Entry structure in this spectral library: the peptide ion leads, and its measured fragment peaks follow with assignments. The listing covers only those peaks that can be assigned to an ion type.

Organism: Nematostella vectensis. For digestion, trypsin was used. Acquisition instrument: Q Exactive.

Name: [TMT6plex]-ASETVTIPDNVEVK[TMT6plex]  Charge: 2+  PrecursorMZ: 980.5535
213.086 <7.8> (int PD)
230.170 <100.0> (tag ion)
273.211 <12.9> (a1+)
301.206 <18.7> (b1+)
327.129 <8.5> (int PDN)
376.275 <76.7> (y1+)
388.238 <15.3> (b2+)
475.343 <34.3> (y2+)
489.285 <8.1> (a3+)
517.282 <20.0> (b3+)
590.332 <6.3> (a4+)
604.385 <19.8> (y3+)
618.329 <29.1> (b4+)
689.402 <8.4> (a5+)
699.385 <7.5> (b5-H2O+)
717.396 <28.6> (b5+)
800.428 <22.6> (b6-H2O+)
817.497 <21.9> (y5+)
818.440 <47.3> (b6+)
913.518 <24.0> (b7-H2O+)
931.527 <24.6> (b7+)
1029.576 <59.0> (y7+)
1243.708 <12.6> (y9+)
Confidence: 0.99

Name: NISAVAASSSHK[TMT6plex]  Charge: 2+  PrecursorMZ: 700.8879
110.071 <3.4> (H immonium)
143.117 <2.5> (int AV-CO)
159.076 <7.2> (int SA)
171.112 <4.7> (int AV)
200.139 <100.0> (a2+)
211.107 <3.5> (b2-NH3+)
228.133 <74.3> (b2+)
230.169 <22.5> (tag ion)
240.133 <2.3> (int SAV-H2O)
242.149 <3.4> (int AVA)
254.149 <5.3> (int ISA-H2O)
258.144 <13.9> (int SAV)
272.159 <2.2> (int ISA)
297.155 <26.3> (b3-H2O+)
315.165 <11.9> (b3+)
329.181 <7.0> (int SAVA)
368.191 <39.2> (b4-H2O+)
376.274 <36.9> (y1+)
386.202 <13.4> (b4+)
414.231 <2.6> (y6-H2O++)
423.237 <8.2> (y6++)
457.276 <3.5> (a5+)
458.755 <18.8> (y7++)
468.244 <3.1> (b5-NH3+)
485.270 <7.7> (b5+)
508.289 <9.2> (y8++)
513.333 <29.4> (y2+)
539.281 <4.2> (b6-NH3+)
556.307 <3.5> (b6+)
587.323 <12.6> (y10++)
600.364 <26.0> (y3+)
687.396 <25.2> (y4+)
756.418 <4.8> (y5-H2O+)
774.427 <56.3> (y5+)
827.455 <4.0> (y6-H2O+)
845.464 <47.1> (y6+)
898.491 <7.3> (y7-H2O+)
916.502 <73.8> (y7+)
1015.571 <24.6> (y8+)
1086.606 <16.5> (y9+)
1155.629 <3.1> (y10-H2O+)
1173.638 <27.0> (y10+)
Confidence: 0.99

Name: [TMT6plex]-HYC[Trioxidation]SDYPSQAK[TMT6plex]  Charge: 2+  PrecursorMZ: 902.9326
230.170 <43.0> (tag ion)
339.233 <10.2> (a1+)
367.228 <57.3> (b1+)
376.275 <29.3> (y1+)
447.312 <23.2> (y2+)
502.297 <12.8> (a2+)
530.292 <75.6> (b2+)
558.343 <4.5> (y3-NH3+)
575.370 <9.1> (y3+)
662.402 <9.5> (y4+)
681.285 <4.5> (b3+)
740.324 <2.0> (a4+)
741.443 <3.6> (y5-H2O+)
750.306 <3.6> (b4-H2O+)
759.454 <100.0> (y5+)
768.316 <4.7> (b4+)
865.331 <3.8> (b5-H2O+)
883.343 <16.2> (b5+)
922.517 <27.7> (y6+)
1019.539 <2.1> (y7-H2O+)
1037.543 <16.3> (y7+)
1106.567 <3.7> (y8-H2O+)
1124.576 <25.7> (y8+)
Confidence: 0.90

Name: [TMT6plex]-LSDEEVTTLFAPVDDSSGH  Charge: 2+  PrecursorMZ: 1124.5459
110.071 <61.9> (H immonium)
120.081 <9.2> (F immonium)
156.076 <100.0> (y1+)
169.133 <10.3> (int PV-CO)
195.087 <8.1> (y2-H2O+)
197.128 <6.9> (int PV)
213.098 <45.3> (y2+)
230.170 <41.5> (tag ion)
300.130 <23.6> (y3+)
312.155 <8.3> (int PVD)
315.258 <7.9> (a1+)
343.253 <13.4> (b1+)
387.162 <18.6> (y4+)
427.182 <10.2> (int PVDD)
430.286 <7.2> (b2+)
502.188 <17.0> (y5+)
514.212 <5.2> (int PVDDS)
545.312 <26.9> (b3+)
617.215 <23.2> (y6+)
674.355 <10.9> (b4+)
775.398 <5.5> (a5+)
795.323 <9.4> (y8-H2O+)
803.397 <33.2> (b5+)
813.335 <44.1> (y8+)
874.465 <5.7> (a6+)
884.374 <12.9> (y9+)
902.464 <19.6> (b6+)
985.497 <6.5> (b7-H2O+)
1003.513 <14.4> (b7+)
1031.437 <4.4> (y10+)
1086.552 <24.8> (b8-H2O+)
1104.563 <16.9> (b8+)
1189.648 <4.8> (a9+)
1199.636 <20.0> (b9-H2O+)
1217.642 <20.3> (b9+)
1364.714 <16.5> (b10+)
Confidence: 0.99

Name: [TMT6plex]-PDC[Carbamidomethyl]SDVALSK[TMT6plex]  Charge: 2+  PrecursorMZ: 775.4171
133.042 <3.6> (C(cam) immonium)
230.169 <100.0> (tag ion)
376.274 <27.2> (y1+)
442.248 <48.7> (b2+)
463.306 <28.2> (y2+)
574.282 <3.6> (a3+)
576.389 <16.9> (y3+)
602.278 <6.2> (b3+)
647.426 <20.7> (y4+)
661.316 <3.1> (a4+)
689.309 <4.3> (b4+)
746.494 <29.1> (y5+)
804.336 <50.8> (b5+)
861.521 <5.2> (y6+)
903.404 <17.6> (b6+)
946.446 <3.0> (a7+)
948.550 <8.0> (y7+)
974.441 <26.7> (b7+)
1087.525 <18.2> (b8+)
1108.582 <23.8> (y8+)
1156.546 <3.1> (b9-H2O+)
1174.556 <7.6> (b9+)
1223.610 <4.1> (y9+)
Confidence: 0.99